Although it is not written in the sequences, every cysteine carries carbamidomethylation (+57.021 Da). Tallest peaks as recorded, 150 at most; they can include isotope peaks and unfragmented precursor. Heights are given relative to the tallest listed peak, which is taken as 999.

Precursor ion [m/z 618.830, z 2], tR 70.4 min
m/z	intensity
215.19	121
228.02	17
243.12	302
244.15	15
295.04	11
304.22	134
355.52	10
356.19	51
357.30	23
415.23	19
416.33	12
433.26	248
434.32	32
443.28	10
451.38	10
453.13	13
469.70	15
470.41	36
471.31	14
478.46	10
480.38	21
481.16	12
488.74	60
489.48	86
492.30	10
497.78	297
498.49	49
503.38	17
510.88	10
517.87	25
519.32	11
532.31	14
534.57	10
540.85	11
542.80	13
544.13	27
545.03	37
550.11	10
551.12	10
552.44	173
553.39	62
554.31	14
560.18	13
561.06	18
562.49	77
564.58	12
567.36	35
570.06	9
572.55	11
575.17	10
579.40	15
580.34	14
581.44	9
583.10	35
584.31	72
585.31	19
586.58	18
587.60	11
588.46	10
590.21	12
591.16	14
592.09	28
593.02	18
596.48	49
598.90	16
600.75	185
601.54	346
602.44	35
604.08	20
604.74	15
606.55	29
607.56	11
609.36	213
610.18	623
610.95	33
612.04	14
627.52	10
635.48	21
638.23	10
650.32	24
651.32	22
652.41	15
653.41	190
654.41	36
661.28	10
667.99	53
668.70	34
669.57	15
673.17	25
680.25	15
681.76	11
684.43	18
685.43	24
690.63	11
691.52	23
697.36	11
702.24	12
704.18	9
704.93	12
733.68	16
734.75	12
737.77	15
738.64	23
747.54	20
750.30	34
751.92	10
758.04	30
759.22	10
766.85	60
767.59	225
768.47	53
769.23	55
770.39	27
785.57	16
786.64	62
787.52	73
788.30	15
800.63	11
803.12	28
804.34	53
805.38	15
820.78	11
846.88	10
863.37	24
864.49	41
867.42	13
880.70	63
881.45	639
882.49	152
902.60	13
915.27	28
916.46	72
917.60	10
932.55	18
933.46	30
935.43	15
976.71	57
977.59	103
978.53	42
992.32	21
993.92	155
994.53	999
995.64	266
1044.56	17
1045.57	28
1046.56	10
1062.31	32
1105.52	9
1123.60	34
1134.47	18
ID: IEINNTLEER[Label:13C(6)] 0.99
Monoisotopic mass: 1235.6453 Da | Matched intensity: 54% | From protein: V-type proton ATPase subunit E (VMA4, P22203) | Position in protein: 197-206 | Protein's organism: Saccharomyces cerevisiae | Order not shown by the fragments: L7-R10
Marked peaks:
mz,ion
994.53,y8
881.45,y7
610.18,parent-H2O(2+)
243.12,b2
497.78,y8(2+)
995.64,y8+i
767.59,y6
653.41,y5
552.44,y4
882.49,y7+i
215.19,a2
977.59,y8-NH3
584.31,b5
553.39,y4+i
768.47,y6+i
356.19,b3
978.53,y8-NH3+i
864.49,y7-NH3
654.41,y5+i
470.41,b4
567.36,b5-NH3
1123.60,y9
685.43,b6
863.37,y7-H2O
585.31,b5+i
471.31,b4+i

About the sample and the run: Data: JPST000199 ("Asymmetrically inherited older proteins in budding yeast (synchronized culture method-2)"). The sample was prepared from Saccharomyces cerevisiae. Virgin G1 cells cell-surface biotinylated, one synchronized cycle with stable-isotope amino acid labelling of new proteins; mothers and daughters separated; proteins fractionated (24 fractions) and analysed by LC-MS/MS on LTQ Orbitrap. Recorded for this sample: run type: fraction series; material: daughter cells; time: one synchronized cell cycle from virgin G1 cells; fraction: 3. The proteins had been digested by trypsin. What were the spectra measured on? LTQ Orbitrap. Fragment m/z values are accurate only to about 0.5.